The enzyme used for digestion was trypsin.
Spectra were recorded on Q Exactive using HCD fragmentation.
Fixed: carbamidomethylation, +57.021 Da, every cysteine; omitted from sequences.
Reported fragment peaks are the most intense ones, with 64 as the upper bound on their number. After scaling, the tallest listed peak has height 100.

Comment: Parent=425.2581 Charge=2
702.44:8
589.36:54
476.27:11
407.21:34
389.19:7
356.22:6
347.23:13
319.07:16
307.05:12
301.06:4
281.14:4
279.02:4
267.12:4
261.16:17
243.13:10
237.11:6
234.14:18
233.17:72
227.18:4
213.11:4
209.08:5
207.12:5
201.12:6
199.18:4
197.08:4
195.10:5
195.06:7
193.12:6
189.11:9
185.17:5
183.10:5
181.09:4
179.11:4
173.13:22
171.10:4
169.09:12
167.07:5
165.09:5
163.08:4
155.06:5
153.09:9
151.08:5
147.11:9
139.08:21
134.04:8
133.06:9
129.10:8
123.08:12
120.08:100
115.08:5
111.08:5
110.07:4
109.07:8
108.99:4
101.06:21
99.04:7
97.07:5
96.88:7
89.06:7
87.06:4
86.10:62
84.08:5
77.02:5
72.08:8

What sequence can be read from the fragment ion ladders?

The precursor, m/z 425.2581 with charge state 2+, has neutral mass 848.502 Da.

Series: y; read from: C-terminus; start: water plus a proton (19.018):
y1 147.11: +128.09 = K
y2 234.14: +87.03 = S
y3 347.23: +113.09 = L/I
y4 476.27: +129.04 = E
y5 589.36: +113.09 = L/I
y6 702.44: +113.08 = L/I
Remainder from the last y ion to MH+: 147.07 = F

Result: FLLEISK, 848.501 Da (calculated). These steps cannot tell L from I.

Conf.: 0.99
Fragment matches: 147.11 y1 | 234.14 y2 | 347.23 y3 | 476.27 y4 | 589.36 y5 | 702.44 y6 | 261.16 b2 | 129.10 y1-H2O | 233.17 a2 | 173.13 internal IS-CO | 199.18 internal LL-CO | 201.12 internal IS | 227.18 internal LL | 243.13 internal LE | 356.22 internal LLE | 84.08 Imm-K-NH3 | 86.10 Imm-L/I | 120.08 Imm-F